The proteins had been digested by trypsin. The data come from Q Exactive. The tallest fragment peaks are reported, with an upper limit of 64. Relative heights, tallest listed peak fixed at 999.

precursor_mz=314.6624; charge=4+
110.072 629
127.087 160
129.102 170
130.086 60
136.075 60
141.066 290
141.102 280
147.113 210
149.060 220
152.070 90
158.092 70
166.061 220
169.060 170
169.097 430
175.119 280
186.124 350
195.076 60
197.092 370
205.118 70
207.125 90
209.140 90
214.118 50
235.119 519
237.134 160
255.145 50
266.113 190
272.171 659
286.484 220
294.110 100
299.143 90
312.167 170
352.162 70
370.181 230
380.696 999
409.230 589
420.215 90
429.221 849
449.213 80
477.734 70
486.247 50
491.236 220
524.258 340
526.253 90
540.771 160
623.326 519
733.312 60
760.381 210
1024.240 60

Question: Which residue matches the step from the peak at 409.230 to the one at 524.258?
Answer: The residue mass of aspartate (D) is 115.027, which matches the gap of 115.028.

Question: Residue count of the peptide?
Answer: Its length is 11 residues.

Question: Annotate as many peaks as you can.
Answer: y1 (175.12), y2 (272.17), y3 (409.23), y3 2+ (205.12), y4 (524.26), y5 (623.33), y5 2+ (312.17), y6 (760.38), y6 2+ (380.70), y7 2+ (429.22), y7 3+ (286.48), y8 2+ (486.25), y2-NH3 (255.15), y7-H2O 2+ (420.22), y8-NH3 2+ (477.73), b2-NH3 (169.06), a2 (158.09), internal-NV-CO (186.12), internal-PH-CO (207.13), internal-HV-CO (209.14), internal-NV (214.12), internal-PH (235.12), internal-HV (237.13), internal-HVD (352.16), internal-PHVD (449.21), immonium H (110.07)

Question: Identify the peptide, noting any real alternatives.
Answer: ANVNPHVDHPR - secure

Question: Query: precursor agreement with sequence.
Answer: The m/z should be 314.6627 in theory, so the error is -1.0 ppm.

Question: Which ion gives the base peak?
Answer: Peak m/z 380.696 -> y6 2+: the last 6 residues (HVDHPR), charge 2+.

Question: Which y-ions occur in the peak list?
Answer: y1, y2, y3, y4, y5, y6, y7 and y8.